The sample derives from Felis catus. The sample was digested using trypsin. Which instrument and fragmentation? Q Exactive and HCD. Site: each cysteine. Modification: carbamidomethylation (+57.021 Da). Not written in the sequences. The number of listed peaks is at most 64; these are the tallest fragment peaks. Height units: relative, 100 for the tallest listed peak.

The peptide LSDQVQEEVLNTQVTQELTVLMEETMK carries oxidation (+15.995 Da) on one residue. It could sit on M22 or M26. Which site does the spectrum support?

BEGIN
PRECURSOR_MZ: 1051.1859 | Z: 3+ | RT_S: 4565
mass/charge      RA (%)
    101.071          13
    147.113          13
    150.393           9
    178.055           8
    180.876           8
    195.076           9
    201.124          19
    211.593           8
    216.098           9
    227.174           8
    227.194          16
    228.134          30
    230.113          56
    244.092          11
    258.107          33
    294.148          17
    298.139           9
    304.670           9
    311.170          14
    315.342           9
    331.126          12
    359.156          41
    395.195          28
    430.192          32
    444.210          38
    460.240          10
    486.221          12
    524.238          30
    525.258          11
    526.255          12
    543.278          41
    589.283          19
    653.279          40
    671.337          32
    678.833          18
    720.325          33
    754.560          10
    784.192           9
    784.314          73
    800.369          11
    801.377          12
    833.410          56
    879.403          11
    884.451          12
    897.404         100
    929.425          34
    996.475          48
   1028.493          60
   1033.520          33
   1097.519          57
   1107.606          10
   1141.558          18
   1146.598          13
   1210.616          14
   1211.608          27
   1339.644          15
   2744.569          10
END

What is seen for y3 at 395.195, y4 at 524.238 and y5 at 653.279 fits M26 and does not fit M22. The site of modification is M26; the peptide is LSDQVQEEVLNTQVTQELTVLMEETM(ox)K.

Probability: 0.99
Ion assignments: 101.071 Imm-Q, 147.113 y1, 201.124 b2, 216.098 int(NT), 228.134 int(QV), 230.113 int(TQ), 244.092 int(DQ), 258.107 int(QE), 294.148 y2, 298.139 b3-18, 331.126 int(SDQ), 359.156 int(TQE), 395.195 y3, 430.192 int(SDQV), 444.210 b4, 460.240 y4-64, 486.221 int(VQEE), 524.238 y4, 525.258 b5-18, 526.255 b5-17, 543.278 b5, 589.283 y5-64, 653.279 y5, 671.337 b6, 720.325 y6-64, 784.314 y6, 800.369 b7, 833.410 y7-64, 879.403 y7-18, 897.404 y7, 929.425 b8, 996.475 y8, 1028.493 b9, 1033.520 y9-64, 1097.519 y9, 1141.558 b10, 1210.616 y10, 1339.644 y11